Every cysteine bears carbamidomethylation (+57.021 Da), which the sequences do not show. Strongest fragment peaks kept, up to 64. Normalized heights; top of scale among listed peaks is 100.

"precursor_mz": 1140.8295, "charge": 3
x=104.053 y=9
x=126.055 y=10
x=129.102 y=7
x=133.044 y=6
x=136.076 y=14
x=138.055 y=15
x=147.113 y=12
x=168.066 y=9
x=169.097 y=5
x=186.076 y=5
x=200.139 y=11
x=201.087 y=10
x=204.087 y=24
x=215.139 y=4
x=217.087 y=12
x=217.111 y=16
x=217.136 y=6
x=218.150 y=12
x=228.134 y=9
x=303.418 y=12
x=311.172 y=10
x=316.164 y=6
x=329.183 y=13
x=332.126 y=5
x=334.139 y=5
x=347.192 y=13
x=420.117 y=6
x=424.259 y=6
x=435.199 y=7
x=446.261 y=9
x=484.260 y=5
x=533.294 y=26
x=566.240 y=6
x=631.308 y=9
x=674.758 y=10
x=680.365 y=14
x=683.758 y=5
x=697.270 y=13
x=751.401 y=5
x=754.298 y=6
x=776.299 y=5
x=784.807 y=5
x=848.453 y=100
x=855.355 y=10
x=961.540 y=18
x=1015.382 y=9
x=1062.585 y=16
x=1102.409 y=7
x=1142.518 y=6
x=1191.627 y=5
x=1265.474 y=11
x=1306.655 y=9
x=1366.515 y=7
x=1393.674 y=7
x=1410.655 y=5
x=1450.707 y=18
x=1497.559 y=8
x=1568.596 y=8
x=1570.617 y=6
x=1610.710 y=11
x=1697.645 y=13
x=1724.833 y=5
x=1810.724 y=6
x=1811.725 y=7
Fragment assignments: y(1) +K 147.113, y(2) +A 218.150, y(3) +E 347.192, y(4) +V 446.261, y(5) +S 533.294, y(6) +F 680.365, y(7) +A 751.401, y(8) +P 848.453, y(9) +L 961.540, y(10) +T 1062.585, y(11) +E 1191.627, y(12) +D 1306.655, y(13) +S 1393.674, y(14) +G 1450.707, b(3) +RYD 435.199, b(4) +M 566.240, b(5) +M 697.270, b(6) +G 754.298, b(7) +T 855.355, b(8) +C 1015.382, b(9) +S 1102.409, b(10) +Y 1265.474, b(11) +T 1366.515, b(11)(2+) 683.758, b(12) +M 1497.559, b(13) +A 1568.596, b(13)(2+) 784.807, b(14) +E 1697.645, b(15) +L 1810.724, y(1)-H2O 129.102, y(2)-H2O 200.139, y(3)-H2O 329.183, b(11)-H2O(2+) 674.758, b(13)-NH3(2+) 776.299, int PA 169.097, int AE 201.087, int TL 215.139, int PAF 316.164, int MAE 332.126, int CGSD 420.117, int PAFSVE 631.308, imm M 104.053, imm C(cam) 133.044, imm Y 136.076, b(15) isotope 1811.725
Sequences that fit:
1. RYDMMGTCSYTMAELCGSDETLPAFSVEAK (confidence 99%)
Precursor error: +5.2 ppm; Intensity explained: 75%; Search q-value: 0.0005; Residues the ladder does not order: R1-D3

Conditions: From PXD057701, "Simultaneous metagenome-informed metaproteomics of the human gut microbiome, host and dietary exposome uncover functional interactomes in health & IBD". Species in the dataset: Homo sapiens and Mus musculus. Proteins were cut into peptides with trypsin. Fragmentation: HCD.